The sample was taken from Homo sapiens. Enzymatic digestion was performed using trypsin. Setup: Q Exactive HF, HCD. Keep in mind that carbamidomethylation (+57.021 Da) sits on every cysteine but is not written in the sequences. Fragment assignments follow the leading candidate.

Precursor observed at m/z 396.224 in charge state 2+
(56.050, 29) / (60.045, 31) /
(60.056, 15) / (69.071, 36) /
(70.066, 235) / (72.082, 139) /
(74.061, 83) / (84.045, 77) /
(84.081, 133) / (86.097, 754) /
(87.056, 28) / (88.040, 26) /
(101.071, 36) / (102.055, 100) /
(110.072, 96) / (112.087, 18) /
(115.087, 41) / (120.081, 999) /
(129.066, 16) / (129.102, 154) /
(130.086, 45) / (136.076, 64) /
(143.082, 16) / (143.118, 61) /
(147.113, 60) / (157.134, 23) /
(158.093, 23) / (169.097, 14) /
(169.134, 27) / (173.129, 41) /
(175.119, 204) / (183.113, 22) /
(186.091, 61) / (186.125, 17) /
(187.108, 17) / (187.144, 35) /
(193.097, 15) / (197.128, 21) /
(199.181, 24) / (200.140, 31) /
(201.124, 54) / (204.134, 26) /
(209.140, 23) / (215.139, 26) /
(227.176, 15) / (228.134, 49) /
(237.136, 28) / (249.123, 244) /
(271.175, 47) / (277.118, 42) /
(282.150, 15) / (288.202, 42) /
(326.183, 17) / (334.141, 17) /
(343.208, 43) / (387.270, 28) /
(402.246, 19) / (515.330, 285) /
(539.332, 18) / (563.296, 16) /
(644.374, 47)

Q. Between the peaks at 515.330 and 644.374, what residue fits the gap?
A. The observed gap, 129.044, agrees with the residue mass of glutamate (E), 129.043.

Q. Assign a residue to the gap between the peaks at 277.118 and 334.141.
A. The residue matching the gap of 57.023 is glycine (G), residue mass 57.021.

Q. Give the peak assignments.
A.
175.12,y1 +R
288.20,y2 +I
387.27,y3 +V
515.33,y5 +GA
644.37,y6 +E
277.12,b2 +FE
334.14,b3 +G
158.09,y1-17
271.18,y2-17
249.12,a2
101.07,internal GA-28
129.07,internal GA
228.13,internal GAV
72.08,immonium V
84.05,immonium E-18
86.10,immonium L/I
102.06,immonium E
112.09,immonium R-17
120.08,immonium F

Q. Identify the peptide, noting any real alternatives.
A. FEGAVIR
Match probability: 99%
Other contenders: n/a

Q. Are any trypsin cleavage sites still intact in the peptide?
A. No missed sites.

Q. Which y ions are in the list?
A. y1, y2, y3, y5 and y6.

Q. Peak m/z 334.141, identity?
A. m/z 334.141 = b3; the first 3 residues (FEG), charge 1+.